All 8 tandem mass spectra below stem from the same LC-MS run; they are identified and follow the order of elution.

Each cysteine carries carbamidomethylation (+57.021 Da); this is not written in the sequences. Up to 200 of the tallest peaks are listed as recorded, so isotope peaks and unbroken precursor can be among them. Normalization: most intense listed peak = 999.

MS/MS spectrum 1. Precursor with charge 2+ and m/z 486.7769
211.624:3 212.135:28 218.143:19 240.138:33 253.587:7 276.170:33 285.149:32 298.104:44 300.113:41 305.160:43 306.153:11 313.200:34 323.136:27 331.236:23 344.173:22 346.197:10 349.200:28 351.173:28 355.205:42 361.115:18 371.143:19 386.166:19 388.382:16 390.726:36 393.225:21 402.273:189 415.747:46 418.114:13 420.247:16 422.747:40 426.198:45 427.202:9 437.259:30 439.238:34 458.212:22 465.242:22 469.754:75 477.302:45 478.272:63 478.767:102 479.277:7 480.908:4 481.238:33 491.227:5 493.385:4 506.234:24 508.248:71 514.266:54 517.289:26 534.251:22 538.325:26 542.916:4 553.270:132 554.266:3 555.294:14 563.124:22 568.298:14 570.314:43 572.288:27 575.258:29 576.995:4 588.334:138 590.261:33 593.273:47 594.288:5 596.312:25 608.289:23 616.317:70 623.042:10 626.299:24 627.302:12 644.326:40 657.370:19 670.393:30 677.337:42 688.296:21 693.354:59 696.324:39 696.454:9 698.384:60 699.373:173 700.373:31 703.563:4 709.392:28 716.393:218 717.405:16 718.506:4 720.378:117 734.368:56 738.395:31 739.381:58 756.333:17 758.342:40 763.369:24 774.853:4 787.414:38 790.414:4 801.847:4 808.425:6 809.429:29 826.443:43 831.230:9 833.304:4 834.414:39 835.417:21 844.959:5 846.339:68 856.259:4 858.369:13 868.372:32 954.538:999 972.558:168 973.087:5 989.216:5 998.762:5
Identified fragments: 716.393: y7+; 402.273: y4+; 699.373: y7-NH3+; 588.334: y6+; 553.270: b5-H2O+; 478.272: p-NH3++; 698.384: y7-H2O+; 826.443: b8+; 570.314: y6-H2O+; 422.747: y8++; 240.138: b2-NH3+; 700.373: y7-NH3+ iso1; 517.289: y5+; 331.236: y3+; 386.166: internal QADA; 808.425: b8-H2O+; 554.266: b5-NH3+
Assignment: QKQADALAK (confidence 0.99)
Modifications: none | Intensity explained: 25% | Neutral mass: 971.539 Da

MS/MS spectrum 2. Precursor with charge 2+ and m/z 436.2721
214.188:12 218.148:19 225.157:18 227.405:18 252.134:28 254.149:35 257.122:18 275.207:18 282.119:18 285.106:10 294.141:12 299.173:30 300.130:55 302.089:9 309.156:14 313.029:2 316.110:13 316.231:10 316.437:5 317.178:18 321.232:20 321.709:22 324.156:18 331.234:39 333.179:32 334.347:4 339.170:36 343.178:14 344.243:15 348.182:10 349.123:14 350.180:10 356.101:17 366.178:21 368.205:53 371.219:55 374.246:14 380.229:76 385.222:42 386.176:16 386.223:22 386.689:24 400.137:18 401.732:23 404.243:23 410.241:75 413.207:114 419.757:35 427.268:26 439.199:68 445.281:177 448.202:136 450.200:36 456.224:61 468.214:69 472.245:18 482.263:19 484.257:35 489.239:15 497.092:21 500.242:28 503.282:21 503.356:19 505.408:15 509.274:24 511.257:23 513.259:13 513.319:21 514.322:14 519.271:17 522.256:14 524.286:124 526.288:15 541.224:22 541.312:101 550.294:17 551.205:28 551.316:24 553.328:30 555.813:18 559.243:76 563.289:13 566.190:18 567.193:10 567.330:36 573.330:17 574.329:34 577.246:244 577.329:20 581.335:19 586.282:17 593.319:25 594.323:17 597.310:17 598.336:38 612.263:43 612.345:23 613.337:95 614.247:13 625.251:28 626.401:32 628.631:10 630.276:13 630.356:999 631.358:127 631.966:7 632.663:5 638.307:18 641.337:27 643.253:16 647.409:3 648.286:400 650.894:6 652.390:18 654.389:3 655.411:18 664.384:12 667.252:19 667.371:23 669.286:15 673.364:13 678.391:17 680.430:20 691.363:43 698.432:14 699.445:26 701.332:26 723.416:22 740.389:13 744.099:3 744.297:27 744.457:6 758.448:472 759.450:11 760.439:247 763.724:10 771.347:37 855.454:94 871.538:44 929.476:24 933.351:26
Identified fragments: 630.356: y6+; 758.448: y7+; 445.281: y4+; 631.358: y6+ iso1; 524.286: b5-NH3+; 541.312: b5+; 613.337: y6-NH3+; 410.241: b4-NH3+; 371.219: y7-NH3++; 300.130: internal GQN; 871.538: p+; 331.234: y3+; 626.401: a6+; 299.173: internal NLA; 427.268: b4+; 218.148: y2+; 225.157: b2-NH3+; 573.330: y5+; 214.188: a2+; 759.450: y7+ iso1; 654.389: b6+
Assignment: LKGQNLAK (confidence 0.99)
Modifications: none | Intensity explained: 40% | Neutral mass: 870.530 Da

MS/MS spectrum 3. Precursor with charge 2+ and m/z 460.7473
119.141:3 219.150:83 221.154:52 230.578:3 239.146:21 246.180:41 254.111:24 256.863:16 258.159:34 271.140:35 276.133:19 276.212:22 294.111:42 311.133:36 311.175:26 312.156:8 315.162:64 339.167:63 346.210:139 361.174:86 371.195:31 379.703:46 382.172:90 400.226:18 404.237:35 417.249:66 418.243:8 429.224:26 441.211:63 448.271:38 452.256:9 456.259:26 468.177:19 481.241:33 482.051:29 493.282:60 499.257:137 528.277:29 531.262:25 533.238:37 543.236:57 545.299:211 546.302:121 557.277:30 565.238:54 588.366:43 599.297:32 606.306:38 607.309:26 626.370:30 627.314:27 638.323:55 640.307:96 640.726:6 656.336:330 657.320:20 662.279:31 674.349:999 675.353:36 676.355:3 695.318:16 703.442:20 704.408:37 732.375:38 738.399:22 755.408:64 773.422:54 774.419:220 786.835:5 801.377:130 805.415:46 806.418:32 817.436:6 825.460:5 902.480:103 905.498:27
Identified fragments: 674.349: y6+; 656.336: y6-H2O+; 545.299: y5+; 346.210: y3+; 546.302: y5+ iso1; 219.150: a2+; 417.249: y4+; 755.408: y7-H2O+; 773.422: y7+; 675.353: y6+ iso1; 271.140: internal QAA; 557.277: b5-H2O+; 528.277: y5-NH3+; 657.320: y6-NH3+; 400.226: y4-NH3+; 676.355: y6+ iso2
Assignment: FVEQAAQK (confidence 0.99)
Modifications: none | Intensity explained: 47% | Neutral mass: 919.480 Da

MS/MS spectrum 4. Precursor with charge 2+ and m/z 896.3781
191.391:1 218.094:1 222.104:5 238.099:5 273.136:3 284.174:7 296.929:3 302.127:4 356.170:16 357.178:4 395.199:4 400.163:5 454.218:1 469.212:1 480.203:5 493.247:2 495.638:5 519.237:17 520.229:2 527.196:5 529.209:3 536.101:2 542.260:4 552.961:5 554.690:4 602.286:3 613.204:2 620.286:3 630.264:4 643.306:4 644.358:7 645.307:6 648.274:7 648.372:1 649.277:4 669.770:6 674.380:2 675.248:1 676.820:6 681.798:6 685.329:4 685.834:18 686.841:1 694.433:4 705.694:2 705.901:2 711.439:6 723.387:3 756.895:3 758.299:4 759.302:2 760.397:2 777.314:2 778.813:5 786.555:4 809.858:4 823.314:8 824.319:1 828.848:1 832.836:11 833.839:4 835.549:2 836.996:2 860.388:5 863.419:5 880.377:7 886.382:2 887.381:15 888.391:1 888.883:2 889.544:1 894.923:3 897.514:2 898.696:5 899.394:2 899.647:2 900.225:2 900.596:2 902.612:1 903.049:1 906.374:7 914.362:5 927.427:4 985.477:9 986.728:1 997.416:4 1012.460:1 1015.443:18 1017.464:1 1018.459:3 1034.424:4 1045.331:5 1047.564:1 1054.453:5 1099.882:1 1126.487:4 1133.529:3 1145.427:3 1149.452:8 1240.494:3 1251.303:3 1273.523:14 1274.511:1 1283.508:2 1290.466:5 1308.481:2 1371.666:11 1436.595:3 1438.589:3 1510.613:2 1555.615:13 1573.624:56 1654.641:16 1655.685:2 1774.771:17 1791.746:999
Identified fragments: 1791.746: p+; 1573.624: y12+; 1015.443: y8+; 519.237: b4+; 356.170: b3+; 887.381: p-H2O++; 1273.523: y10+; 1555.615: y12-H2O+; 823.314: b13++; 1149.452: b9+; 906.374: b7+; 284.174: y2+; 648.274: b5+; 778.813: y12-NH3++; 542.260: y4+; 997.416: y8-H2O+; 649.277: b5+ iso1; 630.264: b5-H2O+; 643.306: y5+; 1126.487: y9-H2O+; 1034.424: b8+; 395.199: y3-H2O+; 620.286: a5+; 1436.595: y11+; 777.314: b6+; 886.382: y7+
Assignment: FAHYEEEQDTEEHK (confidence 0.90)
Modifications: none | Intensity explained: 79% | Neutral mass: 1790.742 Da

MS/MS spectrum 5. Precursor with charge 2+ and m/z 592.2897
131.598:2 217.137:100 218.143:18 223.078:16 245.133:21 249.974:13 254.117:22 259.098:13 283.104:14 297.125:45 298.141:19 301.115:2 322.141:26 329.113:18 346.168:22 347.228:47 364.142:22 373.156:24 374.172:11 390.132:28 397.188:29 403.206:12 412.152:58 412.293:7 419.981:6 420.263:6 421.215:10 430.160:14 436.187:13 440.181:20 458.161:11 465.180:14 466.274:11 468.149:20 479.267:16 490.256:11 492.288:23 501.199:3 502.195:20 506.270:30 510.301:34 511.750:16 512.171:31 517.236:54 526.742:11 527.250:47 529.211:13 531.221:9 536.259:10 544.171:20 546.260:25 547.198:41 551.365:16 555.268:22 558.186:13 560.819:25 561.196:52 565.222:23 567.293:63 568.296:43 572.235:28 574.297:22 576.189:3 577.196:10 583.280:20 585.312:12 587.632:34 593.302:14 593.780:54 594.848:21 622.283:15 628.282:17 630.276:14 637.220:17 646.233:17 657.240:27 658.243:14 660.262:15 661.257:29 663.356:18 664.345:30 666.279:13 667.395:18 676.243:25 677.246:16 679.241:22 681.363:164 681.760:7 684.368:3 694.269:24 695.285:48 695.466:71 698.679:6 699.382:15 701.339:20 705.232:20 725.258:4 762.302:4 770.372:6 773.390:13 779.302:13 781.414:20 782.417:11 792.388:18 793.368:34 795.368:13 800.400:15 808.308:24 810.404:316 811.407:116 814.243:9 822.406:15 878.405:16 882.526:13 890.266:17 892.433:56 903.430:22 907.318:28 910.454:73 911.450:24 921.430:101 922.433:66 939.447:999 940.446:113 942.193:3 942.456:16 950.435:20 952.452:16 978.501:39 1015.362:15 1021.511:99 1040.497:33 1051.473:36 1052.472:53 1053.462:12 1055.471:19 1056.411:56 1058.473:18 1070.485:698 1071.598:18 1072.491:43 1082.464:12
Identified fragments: 939.447: y8+; 1070.485: y9+; 810.404: y7+; 681.363: y6+; 811.407: y7+ iso1; 940.446: y8+ iso1; 921.430: y8-H2O+; 217.137: a2+; 922.433: y8-H2O+ iso1; 1052.472: y9-H2O+; 347.228: y3+; 510.301: y4+; 793.368: y7-NH3+; 664.345: y6-NH3+; 397.188: y7-NH3++; 390.132: internal MEE; 322.141: internal GYT; 492.288: y4-H2O+; 245.133: b2+; 583.280: p-H2O++; 663.356: y6-H2O+; 792.388: y7-H2O+; 218.143: a2+ iso1; 430.160: internal EENG; 283.104: internal ENG-H2O; 436.187: internal NGYT; 1053.462: y9-NH3+; 526.742: y9-H2O++; 374.172: b3+; 301.115: internal ENG
Assignment: IMEENGYTVK (confidence 0.99)
Modifications: none | Intensity explained: 56% | Neutral mass: 1182.565 Da

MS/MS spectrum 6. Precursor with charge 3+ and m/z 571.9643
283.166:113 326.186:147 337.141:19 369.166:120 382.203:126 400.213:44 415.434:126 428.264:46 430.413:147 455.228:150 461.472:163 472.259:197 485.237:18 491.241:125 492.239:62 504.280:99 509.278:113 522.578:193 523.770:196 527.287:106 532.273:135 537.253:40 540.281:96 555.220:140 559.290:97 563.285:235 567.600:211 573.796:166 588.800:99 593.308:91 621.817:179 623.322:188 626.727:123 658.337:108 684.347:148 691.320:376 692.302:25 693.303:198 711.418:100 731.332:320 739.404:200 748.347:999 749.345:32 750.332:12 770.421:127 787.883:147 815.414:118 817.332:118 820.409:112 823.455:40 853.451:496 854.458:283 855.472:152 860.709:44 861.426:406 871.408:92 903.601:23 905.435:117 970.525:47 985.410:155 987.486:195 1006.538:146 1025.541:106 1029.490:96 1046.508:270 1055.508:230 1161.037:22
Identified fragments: 748.347: y7+; 853.451: b8+; 861.426: y8+; 691.320: y6+; 854.458: b8+ iso1; 1046.508: y10+; 739.404: b7+; 621.817: y12++; 455.228: b4-NH3+; 326.186: b3-H2O+; 1006.538: b10-NH3+; 491.241: y4+; 711.418: a7+; 1029.490: y10-NH3+; 749.345: y7+ iso1
Assignment: TKNQPVANIGEAMQGR (confidence 0.90)
Modifications: none | Intensity explained: 39% | Neutral mass: 1712.871 Da

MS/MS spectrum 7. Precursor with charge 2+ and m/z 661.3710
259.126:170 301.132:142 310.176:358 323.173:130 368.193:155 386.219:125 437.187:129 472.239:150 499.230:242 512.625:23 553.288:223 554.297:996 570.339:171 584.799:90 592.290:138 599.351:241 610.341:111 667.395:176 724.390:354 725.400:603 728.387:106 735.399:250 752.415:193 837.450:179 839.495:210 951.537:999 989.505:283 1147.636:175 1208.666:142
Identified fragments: 951.537: y8+; 554.297: y4+; 310.176: y2+; 724.390: y6+; 1208.666: y10+
Assignment: IAWNLGLPFYK (confidence 0.99)
Modifications: none | Intensity explained: 39% | Neutral mass: 1320.727 Da

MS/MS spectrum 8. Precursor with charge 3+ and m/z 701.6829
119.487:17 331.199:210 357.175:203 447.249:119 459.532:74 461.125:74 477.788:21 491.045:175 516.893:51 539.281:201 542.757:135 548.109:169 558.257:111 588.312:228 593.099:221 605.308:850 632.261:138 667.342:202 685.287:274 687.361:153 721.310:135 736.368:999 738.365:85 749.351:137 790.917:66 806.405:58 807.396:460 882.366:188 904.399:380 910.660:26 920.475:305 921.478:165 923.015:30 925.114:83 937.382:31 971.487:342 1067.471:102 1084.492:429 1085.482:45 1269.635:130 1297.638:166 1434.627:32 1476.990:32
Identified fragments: 736.368: y6+; 605.308: y5+; 807.396: y7+; 1084.492: b11+; 920.475: y8+; 357.175: internal GLDA; 921.478: y8+ iso1; 632.261: b7-H2O+; 721.310: b8+; 1269.635: y11+
Assignment: YGGSGLDAISYVIAMEEISK (confidence 0.90)
Modifications: none | Intensity explained: 47% | Neutral mass: 2102.027 Da

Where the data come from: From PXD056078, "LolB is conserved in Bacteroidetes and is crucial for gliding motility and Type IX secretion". The sample under study is from Flavobacterium johnsoniae. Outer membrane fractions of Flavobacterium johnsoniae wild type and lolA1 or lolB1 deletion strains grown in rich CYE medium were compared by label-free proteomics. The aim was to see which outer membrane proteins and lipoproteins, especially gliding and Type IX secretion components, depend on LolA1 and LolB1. Protease: trypsin. Spectra were acquired on timsTOF Pro.